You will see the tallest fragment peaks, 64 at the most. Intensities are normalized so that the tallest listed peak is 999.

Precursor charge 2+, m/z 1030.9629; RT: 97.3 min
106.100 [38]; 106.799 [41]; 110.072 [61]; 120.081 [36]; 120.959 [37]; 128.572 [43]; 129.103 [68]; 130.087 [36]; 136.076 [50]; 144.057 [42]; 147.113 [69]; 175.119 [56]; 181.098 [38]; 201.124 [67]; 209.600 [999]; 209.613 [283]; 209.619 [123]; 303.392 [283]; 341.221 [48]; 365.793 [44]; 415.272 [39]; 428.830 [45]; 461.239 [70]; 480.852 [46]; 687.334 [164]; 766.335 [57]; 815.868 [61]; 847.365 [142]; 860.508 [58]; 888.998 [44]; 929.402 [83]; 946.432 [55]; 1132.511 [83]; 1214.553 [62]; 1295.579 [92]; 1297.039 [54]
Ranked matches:
- DISDPTHYWVC(+57.02)PEGQEK (0.99)
Mods: carbamidomethylation on C11
Molecular formula: C90H129N23O31S
Backbone bonds with an ion: 8 of 16
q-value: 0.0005
From protein: Uncharacterized protein, isoform A (CG7710, Q9VE43)
Protein positions: 45-61
Organism: Drosophila melanogaster
Neutral mass: 2059.911 Da
What each peak is: 687.334 y6; 847.365 y7; 1295.579 y10; 929.402 b8; 1132.511 y9; 461.239 y4; 147.113 y1; 129.103 y1-H2O; 201.124 a2; 1214.553 b10; 815.868 y13++; 110.072 imm. H; 766.335 b7; 946.432 y8; 136.076 imm. Y; 130.087 y1-NH3

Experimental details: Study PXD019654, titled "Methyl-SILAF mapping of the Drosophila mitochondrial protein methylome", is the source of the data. The biological source of the sample is Drosophila melanogaster. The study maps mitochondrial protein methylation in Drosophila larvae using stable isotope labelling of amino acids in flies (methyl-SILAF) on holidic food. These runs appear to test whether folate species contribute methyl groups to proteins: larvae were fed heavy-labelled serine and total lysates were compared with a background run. Proteins were cut into peptides with trypsin. How were the ions fragmented? By HCD.